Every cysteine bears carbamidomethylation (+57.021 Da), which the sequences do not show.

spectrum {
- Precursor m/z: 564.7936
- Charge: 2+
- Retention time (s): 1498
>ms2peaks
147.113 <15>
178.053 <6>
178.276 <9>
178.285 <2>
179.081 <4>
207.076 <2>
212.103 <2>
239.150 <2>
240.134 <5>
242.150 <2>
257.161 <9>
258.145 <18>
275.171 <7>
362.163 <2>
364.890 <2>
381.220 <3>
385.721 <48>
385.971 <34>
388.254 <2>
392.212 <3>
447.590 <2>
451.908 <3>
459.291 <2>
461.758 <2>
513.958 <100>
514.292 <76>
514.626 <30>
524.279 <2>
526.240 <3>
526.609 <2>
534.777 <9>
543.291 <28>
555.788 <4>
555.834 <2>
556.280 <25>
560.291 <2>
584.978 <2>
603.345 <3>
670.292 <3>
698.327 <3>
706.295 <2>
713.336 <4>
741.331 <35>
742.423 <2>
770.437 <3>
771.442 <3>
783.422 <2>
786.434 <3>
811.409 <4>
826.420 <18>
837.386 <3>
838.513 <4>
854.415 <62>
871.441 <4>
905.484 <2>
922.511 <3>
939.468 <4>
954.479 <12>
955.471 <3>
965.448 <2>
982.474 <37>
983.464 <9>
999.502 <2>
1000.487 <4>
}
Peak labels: {"147.113": "y1 +K", "275.171": "y2 +Q", "388.254": "y3 +L", "459.291": "y4 +A", "603.345": "y6 +GS", "922.511": "y8 +YR", "461.758": "y8^2", "207.076": "b1 +(carb)-Y", "526.240": "b3 +YR", "670.292": "b5 +GS", "741.331": "b6 +A", "854.415": "b7 +L", "982.474": "b8 +Q", "257.161": "y2-H2O", "258.145": "y2-NH3", "742.423": "y7-NH3", "905.484": "y8-NH3", "362.163": "b6-H2O^2", "837.386": "b7-NH3", "965.448": "b8-NH3", "179.081": "a1", "713.336": "a6", "826.420": "a7", "954.479": "a8", "555.788": "prec-H2O^2", "556.280": "prec-NH3^2"}
Peptide call: (carb)-YYRGSALQK
Certainty: good
Molecular formula: C50H77N15O15
Monoisotopic mass: 1127.5724 Da
Intensity explained: 40%
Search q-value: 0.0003
Measured neutral mass: 1127.573 Da
Order not shown by the fragments: Y2-R3, G4-S5

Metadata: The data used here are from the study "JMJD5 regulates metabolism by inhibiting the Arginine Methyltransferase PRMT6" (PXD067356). Species listed for the study: Homo sapiens and Mus musculus. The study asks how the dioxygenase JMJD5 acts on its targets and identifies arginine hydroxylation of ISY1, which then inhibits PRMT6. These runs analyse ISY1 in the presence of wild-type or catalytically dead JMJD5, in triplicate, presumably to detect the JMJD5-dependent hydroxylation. Sample details: genotype: JMJD5 wild type. Cleaved with trypsin. Mass spectrometer: Orbitrap Fusion Lumos. Fragmentation method: HCD.